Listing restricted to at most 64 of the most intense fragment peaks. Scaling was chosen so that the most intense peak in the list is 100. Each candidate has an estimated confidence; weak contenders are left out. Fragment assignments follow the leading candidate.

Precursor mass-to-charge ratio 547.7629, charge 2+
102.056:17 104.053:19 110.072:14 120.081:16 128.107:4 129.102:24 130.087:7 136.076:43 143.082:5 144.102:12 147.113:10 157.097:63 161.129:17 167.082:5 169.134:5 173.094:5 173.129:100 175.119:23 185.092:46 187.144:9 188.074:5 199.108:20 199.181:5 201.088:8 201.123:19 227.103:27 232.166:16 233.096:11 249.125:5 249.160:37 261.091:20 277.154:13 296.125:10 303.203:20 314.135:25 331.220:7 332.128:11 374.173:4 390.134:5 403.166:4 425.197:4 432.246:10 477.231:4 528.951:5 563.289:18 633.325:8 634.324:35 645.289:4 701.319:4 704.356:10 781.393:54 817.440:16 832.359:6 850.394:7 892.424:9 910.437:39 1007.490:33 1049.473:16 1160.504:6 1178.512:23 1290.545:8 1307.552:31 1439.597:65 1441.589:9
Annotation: nothing assigned
Possible identities: not identified

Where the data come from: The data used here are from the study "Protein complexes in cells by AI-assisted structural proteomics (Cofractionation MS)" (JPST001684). Species of origin: Bacillus subtilis subsp. subtilis str. 168. Experimental condition: strain: 168. The proteins were cleaved with trypsin. Run on Q Exactive.